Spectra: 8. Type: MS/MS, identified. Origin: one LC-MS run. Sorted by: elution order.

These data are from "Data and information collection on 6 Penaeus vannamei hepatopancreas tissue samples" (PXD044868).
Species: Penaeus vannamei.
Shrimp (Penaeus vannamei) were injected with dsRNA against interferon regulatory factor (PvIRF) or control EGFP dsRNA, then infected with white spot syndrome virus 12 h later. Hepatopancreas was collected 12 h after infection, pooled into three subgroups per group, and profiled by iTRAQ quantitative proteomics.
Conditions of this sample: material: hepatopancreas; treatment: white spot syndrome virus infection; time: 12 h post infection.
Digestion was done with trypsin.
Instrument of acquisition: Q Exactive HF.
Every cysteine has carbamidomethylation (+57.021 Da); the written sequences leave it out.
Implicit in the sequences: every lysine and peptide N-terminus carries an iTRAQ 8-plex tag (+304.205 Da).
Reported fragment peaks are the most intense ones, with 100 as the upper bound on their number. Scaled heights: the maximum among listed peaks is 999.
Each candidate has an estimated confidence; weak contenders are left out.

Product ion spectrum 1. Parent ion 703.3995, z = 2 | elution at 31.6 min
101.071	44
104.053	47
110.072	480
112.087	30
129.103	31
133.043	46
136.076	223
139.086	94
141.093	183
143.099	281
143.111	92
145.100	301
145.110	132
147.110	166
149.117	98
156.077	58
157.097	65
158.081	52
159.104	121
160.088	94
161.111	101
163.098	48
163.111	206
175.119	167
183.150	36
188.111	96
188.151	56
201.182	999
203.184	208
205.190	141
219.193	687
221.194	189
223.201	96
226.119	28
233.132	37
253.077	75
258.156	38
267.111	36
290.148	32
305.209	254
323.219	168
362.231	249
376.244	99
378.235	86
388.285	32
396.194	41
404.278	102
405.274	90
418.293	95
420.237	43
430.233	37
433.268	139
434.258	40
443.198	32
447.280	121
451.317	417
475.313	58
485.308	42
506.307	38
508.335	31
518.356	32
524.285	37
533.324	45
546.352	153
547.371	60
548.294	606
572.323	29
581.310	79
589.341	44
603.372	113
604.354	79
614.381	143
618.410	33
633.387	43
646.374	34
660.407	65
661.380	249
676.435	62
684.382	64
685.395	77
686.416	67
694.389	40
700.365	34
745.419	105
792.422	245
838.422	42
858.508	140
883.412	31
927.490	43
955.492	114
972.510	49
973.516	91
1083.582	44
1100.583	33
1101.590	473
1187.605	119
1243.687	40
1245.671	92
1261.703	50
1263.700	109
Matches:
  GADIMYK (prob. 99%)
Peak identities:
- 451.317: y(1)
- 614.381: y(2)
- 745.419: y(3)
- 858.508: y(4)
- 973.516: y(5)
- 362.231: b(1)
- 433.268: b(2)
- 548.294: b(3)
- 661.380: b(4)
- 792.422: b(5)
- 955.492: b(6)
- 405.274: a(2)
- 633.387: a(4)
- 927.490: a(6)
- 694.389: p-H2O²⁺
- 104.053: Imm-M
- 136.076: Imm-Y

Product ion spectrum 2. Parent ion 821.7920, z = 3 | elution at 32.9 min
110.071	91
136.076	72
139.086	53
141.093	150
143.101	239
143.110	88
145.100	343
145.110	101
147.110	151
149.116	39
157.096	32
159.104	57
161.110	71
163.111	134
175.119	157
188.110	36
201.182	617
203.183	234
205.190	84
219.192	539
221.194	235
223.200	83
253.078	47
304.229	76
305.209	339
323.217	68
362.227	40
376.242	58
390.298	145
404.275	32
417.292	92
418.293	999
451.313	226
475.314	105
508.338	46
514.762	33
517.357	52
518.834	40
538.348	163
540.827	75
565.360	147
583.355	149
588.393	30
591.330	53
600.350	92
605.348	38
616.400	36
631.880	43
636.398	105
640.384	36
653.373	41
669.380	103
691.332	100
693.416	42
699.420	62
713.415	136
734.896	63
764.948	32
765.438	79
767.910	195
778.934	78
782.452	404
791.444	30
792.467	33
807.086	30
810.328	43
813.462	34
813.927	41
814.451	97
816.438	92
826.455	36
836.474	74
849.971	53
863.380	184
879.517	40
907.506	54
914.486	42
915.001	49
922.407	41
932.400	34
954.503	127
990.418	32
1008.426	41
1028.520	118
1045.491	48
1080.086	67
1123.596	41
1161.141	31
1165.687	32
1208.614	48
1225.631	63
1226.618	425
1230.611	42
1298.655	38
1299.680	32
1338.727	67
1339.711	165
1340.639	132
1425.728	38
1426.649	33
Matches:
  IGKEEPYMAAEAGGK (prob. 99%)
Peak identities:
- 451.313: y(1)
- 508.338: y(2)
- 565.360: y(3)
- 636.398: y(4)
- 765.438: y(5)
- 836.474: y(6)
- 907.506: y(7)
- 1298.655: y(10)
- 418.293: b(1)
- 475.314: b(2)
- 518.834: b(4)²⁺
- 1165.687: b(5)
- 583.355: b(5)²⁺
- 631.880: b(6)²⁺
- 713.415: b(7)²⁺
- 778.934: b(8)²⁺
- 814.451: b(9)²⁺
- 849.971: b(10)²⁺
- 914.486: b(11)²⁺
- 390.298: a(1)
- 136.076: Imm-Y

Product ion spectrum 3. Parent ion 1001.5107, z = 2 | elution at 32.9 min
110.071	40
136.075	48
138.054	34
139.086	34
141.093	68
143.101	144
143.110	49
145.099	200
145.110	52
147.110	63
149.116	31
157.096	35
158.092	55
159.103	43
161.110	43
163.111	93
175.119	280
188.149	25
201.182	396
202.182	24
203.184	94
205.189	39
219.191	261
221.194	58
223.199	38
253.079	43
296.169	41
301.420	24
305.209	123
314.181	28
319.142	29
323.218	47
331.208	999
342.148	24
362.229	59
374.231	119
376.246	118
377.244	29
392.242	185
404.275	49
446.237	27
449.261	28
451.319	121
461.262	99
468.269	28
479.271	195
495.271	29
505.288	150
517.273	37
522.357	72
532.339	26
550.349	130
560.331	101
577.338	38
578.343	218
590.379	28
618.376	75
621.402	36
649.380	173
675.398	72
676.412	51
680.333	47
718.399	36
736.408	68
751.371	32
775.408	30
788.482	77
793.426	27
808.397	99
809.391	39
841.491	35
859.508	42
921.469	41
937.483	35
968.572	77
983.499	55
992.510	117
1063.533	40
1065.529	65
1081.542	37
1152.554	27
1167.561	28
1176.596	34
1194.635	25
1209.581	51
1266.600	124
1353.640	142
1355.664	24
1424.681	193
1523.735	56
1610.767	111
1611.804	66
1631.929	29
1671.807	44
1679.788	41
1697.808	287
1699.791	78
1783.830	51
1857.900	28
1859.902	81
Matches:
  SSVASGGSGSIGAYADGVR (prob. 99%)
Peak identities:
- 175.119: y(1)
- 331.208: y(3)
- 446.237: y(4)
- 517.273: y(5)
- 680.333: y(6)
- 751.371: y(7)
- 808.397: y(8)
- 921.469: y(9)
- 1065.529: y(11)
- 1152.554: y(12)
- 1209.581: y(13)
- 1266.600: y(14)
- 1353.640: y(15)
- 1424.681: y(16)
- 1523.735: y(17)
- 1610.767: y(18)
- 392.242: b(1)
- 479.271: b(2)
- 578.343: b(3)
- 649.380: b(4)
- 736.408: b(5)
- 793.426: b(6)
- 937.483: b(8)
- 1081.542: b(10)
- 1194.635: b(11)
- 1671.807: b(16)
- 158.092: y(1)-NH3
- 314.181: y(3)-NH3
- 461.262: b(2)-H2O
- 560.331: b(3)-H2O
- 718.399: b(5)-H2O
- 1063.533: b(10)-H2O
- 1176.596: b(11)-H2O
- 550.349: a(3)
- 992.510: p-H2O²⁺
- 157.096: int. GV
- 136.075: Imm-Y
- 305.209: whole tag

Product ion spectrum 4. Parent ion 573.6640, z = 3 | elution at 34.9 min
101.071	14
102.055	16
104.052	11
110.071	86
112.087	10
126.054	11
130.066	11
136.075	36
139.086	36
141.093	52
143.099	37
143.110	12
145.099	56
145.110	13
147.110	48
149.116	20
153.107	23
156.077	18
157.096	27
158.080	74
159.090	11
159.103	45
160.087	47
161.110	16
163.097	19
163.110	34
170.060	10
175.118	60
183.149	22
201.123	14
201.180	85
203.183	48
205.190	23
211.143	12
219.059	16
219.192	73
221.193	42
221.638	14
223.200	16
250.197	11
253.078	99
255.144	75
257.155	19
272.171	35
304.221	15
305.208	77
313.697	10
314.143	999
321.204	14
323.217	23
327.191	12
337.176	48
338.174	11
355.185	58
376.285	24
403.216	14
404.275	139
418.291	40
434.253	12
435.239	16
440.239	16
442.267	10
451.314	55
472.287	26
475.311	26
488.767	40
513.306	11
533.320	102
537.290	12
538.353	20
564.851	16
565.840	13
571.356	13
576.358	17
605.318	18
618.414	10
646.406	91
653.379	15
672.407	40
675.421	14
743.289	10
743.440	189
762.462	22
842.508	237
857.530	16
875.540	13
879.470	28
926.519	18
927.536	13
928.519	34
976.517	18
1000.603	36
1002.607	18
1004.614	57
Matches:
  LDLPPPEDSK (prob. 90%)
Peak identities:
- 451.314: y(1)
- 538.353: y(2)
- 653.379: y(3)
- 327.191: y(3)²⁺
- 879.470: y(5)
- 440.239: y(5)²⁺
- 976.517: y(6)
- 488.767: y(6)²⁺
- 537.290: y(7)²⁺
- 418.291: b(1)
- 533.320: b(2)
- 646.406: b(3)
- 618.414: a(3)
- 102.055: Imm-E
Another precursor seems to contribute: VATVSLPR [z=2] - y(1) 175.118, y(2) 272.171, y(4) 472.287, y(5) 571.356, y(7) 743.440, b(5) 762.462

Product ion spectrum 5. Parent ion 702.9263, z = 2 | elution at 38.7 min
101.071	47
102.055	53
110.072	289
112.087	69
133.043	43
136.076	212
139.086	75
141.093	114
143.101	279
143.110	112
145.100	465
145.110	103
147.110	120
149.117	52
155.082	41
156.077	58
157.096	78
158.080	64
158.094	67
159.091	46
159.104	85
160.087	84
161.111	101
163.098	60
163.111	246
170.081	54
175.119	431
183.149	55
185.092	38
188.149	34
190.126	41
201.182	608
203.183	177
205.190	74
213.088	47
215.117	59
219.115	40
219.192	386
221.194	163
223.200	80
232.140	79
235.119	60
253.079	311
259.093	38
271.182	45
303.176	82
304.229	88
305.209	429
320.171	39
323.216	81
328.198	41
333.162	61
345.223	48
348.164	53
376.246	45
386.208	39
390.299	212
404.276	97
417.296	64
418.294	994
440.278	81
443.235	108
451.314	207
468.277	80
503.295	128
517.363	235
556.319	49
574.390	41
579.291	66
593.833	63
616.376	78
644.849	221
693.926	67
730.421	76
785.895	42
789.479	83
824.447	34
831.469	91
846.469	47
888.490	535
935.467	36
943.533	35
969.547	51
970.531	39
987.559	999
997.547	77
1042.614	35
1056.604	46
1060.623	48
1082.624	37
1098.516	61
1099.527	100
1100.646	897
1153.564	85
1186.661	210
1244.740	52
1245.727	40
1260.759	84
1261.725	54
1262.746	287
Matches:
  IVGTNIGTIGR (prob. 99%)
Peak identities:
- 175.119: y(1)
- 232.140: y(2)
- 345.223: y(3)
- 503.295: y(5)
- 616.376: y(6)
- 730.421: y(7)
- 831.469: y(8)
- 888.490: y(9)
- 987.559: y(10)
- 418.294: b(1)
- 517.363: b(2)
- 574.390: b(3)
- 789.479: b(5)
- 1060.623: b(8)
- 158.094: y(1)-NH3
- 215.117: y(2)-NH3
- 328.198: y(3)-NH3
- 969.547: y(10)-H2O
- 970.531: y(10)-NH3
- 1042.614: b(8)-H2O
- 390.299: a(1)
- 693.926: p-H2O²⁺
- 112.087: Imm-R-NH3

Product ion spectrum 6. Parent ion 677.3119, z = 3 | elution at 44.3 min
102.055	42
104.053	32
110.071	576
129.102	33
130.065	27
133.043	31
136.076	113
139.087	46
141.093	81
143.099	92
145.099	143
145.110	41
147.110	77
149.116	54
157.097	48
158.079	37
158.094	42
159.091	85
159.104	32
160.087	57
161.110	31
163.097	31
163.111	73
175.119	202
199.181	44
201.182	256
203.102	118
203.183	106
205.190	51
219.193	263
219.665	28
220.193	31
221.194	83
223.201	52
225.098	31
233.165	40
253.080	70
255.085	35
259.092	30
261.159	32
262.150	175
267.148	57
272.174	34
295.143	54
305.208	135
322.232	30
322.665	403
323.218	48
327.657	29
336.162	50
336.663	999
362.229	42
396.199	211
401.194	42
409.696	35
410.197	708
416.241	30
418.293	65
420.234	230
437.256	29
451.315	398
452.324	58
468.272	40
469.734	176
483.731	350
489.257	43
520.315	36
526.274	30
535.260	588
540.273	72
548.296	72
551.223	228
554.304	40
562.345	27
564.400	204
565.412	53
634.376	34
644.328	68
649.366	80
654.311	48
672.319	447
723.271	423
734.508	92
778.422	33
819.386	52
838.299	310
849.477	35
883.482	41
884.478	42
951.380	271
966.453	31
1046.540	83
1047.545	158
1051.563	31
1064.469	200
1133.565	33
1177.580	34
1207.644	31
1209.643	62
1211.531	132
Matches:
  DDHFFLLDGDCESR (prob. 99%)
Peak identities:
- 175.119: y(1)
- 262.150: y(2)
- 551.223: y(4)
- 723.271: y(6)
- 838.299: y(7)
- 951.380: y(8)
- 1064.469: y(9)
- 1211.531: y(10)
- 420.234: b(1)
- 535.260: b(2)
- 672.319: b(3)
- 336.663: b(3)²⁺
- 819.386: b(4)
- 410.197: b(4)²⁺
- 966.453: b(5)
- 483.731: b(5)²⁺
- 540.273: b(6)²⁺
- 158.094: y(1)-NH3
- 654.311: b(3)-H2O
- 327.657: b(3)-H2O²⁺
- 401.194: b(4)-H2O²⁺
- 644.328: a(3)
- 233.165: int. FL-CO
- 261.159: int. FL
- 267.148: int. FF-CO
- 295.143: int. FF
- 102.055: Imm-E
- 110.071: Imm-H
- 133.043: Imm-C(cam)
- 305.208: whole tag

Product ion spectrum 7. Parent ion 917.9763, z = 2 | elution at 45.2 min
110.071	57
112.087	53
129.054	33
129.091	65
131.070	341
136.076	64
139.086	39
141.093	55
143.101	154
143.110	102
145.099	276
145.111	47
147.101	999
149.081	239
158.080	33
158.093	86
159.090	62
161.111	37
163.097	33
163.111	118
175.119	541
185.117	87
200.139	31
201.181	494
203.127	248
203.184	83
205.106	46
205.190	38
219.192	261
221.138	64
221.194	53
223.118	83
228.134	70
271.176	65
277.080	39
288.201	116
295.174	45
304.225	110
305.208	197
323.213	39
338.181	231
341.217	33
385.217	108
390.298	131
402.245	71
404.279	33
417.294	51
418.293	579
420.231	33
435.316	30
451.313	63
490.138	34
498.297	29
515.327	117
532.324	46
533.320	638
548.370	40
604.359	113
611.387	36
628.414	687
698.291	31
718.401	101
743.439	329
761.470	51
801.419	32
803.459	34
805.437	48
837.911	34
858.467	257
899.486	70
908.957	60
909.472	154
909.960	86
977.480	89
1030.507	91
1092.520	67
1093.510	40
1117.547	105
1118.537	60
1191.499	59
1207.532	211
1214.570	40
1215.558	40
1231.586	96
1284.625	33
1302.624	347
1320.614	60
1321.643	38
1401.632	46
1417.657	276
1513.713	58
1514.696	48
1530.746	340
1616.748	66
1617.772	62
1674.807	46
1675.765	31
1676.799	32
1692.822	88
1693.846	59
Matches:
  LDANSGDDDILNLR (prob. 99%)
Peak identities:
- 175.119: y(1)
- 288.201: y(2)
- 402.245: y(3)
- 515.327: y(4)
- 628.414: y(5)
- 743.439: y(6)
- 858.467: y(7)
- 1030.507: y(9)
- 1117.547: y(10)
- 1231.586: y(11)
- 1302.624: y(12)
- 1417.657: y(13)
- 418.293: b(1)
- 533.320: b(2)
- 604.359: b(3)
- 718.401: b(4)
- 805.437: b(5)
- 977.480: b(7)
- 1092.520: b(8)
- 1207.532: b(9)
- 1320.614: b(10)
- 158.093: y(1)-NH3
- 271.176: y(2)-NH3
- 385.217: y(3)-NH3
- 498.297: y(4)-NH3
- 611.387: y(5)-NH3
- 1214.570: y(11)-NH3
- 1284.625: y(12)-H2O
- 390.298: a(1)
- 908.957: p-H2O²⁺
- 200.139: int. LN-CO
- 228.134: int. LN
- 341.217: int. ILN
- 112.087: Imm-R-NH3

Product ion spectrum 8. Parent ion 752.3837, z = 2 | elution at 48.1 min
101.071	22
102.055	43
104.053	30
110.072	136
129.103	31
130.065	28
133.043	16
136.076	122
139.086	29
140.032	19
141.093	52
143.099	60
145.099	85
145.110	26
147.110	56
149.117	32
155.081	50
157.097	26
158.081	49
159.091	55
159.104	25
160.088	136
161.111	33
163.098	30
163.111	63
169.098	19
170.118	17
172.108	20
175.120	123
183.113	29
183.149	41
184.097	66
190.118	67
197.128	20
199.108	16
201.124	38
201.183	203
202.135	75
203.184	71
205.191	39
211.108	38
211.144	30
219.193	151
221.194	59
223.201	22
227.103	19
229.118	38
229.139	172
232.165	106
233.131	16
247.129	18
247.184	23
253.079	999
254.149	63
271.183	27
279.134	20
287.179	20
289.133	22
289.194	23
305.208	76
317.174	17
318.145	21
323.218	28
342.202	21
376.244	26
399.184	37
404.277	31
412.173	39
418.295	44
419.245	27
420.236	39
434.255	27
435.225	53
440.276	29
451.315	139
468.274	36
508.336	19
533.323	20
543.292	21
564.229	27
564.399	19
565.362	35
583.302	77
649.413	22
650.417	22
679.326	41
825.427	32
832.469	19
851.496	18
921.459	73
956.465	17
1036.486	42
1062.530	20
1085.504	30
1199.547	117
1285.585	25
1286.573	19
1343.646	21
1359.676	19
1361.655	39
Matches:
  YDLEMEIMR (prob. 90%)
Peak identities:
- 175.120: y(1)
- 419.245: y(3)
- 679.326: y(5)
- 921.459: y(7)
- 1036.486: y(8)
- 468.274: b(1)
- 583.302: b(2)
- 825.427: b(4)
- 956.465: b(5)
- 1085.504: b(6)
- 289.133: y(2)-NH3
- 440.276: a(1)
- 102.055: Imm-E
- 104.053: Imm-M
- 136.076: Imm-Y